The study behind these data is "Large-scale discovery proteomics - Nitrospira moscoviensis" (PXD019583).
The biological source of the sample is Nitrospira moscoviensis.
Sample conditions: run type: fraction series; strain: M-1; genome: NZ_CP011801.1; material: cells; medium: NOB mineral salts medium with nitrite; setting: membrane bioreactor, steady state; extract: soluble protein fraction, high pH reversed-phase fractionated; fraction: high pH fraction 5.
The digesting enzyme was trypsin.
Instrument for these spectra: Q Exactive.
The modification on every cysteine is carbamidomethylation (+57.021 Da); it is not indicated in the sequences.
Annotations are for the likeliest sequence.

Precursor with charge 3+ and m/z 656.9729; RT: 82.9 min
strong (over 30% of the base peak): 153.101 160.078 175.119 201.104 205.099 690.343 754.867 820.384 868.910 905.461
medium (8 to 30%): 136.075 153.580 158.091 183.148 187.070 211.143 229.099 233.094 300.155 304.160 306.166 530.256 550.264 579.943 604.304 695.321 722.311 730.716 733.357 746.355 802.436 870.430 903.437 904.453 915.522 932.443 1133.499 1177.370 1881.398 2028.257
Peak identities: 175.119 [y1] | 304.160 [y2] | 604.304 [y5] | 733.357 [y6] | 690.343 [y11^2+] | 754.867 [y12^2+] | 820.384 [y13^2+] | 868.910 [y14^2+] | 233.094 [b2] | 158.091 [y1-NH3] | 746.355 [y12-NH3^2+] | 205.099 [a2] | 201.104 [PM-CO internal] | 229.099 [PM internal]
Leading candidate: MTPMETFRELENVSER
Est. probability: 99%
Modifications: none
Chemical formula: C82H133N23O29S2
Monoisotopic mass: 1967.9081 Da
Mass error: -5.7 ppm
Share of listed intensity explained: 49%
Backbone bonds with an ion: 8 of 15
Protein: Heat shock protein, Hsp20 family (NITMOv2_2172, A0A0K2GCK4)
Organism: Nitrospira moscoviensis
Observed mass: 1967.897 Da